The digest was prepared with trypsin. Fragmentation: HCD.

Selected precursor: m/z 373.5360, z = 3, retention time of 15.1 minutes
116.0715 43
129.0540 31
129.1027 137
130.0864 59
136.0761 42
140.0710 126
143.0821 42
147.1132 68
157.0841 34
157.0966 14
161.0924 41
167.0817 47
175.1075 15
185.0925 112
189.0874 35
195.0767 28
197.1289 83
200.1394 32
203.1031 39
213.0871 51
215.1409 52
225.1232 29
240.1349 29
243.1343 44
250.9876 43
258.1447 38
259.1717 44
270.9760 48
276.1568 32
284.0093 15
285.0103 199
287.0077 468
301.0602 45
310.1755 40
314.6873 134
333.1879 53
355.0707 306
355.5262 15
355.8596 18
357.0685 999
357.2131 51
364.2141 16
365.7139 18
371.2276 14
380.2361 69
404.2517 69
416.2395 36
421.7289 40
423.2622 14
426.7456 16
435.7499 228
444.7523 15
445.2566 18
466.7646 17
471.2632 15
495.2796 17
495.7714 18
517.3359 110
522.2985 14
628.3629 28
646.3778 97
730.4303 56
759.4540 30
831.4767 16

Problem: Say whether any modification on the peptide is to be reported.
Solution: None.

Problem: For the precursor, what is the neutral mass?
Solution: 1117.586 Da = 3 × (m/z − 1.00728).

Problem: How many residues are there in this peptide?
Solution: Residues: 9.

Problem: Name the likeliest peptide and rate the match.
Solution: {"ETELELKEK": 0.99}

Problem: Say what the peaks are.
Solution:
y7-H2O 2+: 435.7499
y1-H2O: 129.1027
y5-H2O 2+: 314.6873
y4: 517.3359
y5: 646.3778
y6 2+: 380.2361
y3: 404.2517
y1: 147.1132
y1-NH3: 130.0864
b2-H2O: 213.0871
y4 2+: 259.1717
a2: 203.1031
y2-H2O: 258.1447
y2: 276.1568
y6: 759.4540
y5-H2O: 628.3629
y8 2+: 495.2796
y7 2+: 444.7523
y6-H2O 2+: 371.2276

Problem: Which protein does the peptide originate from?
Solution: Septin-8 (SEPTIN8, Q92599), residues 354 to 362.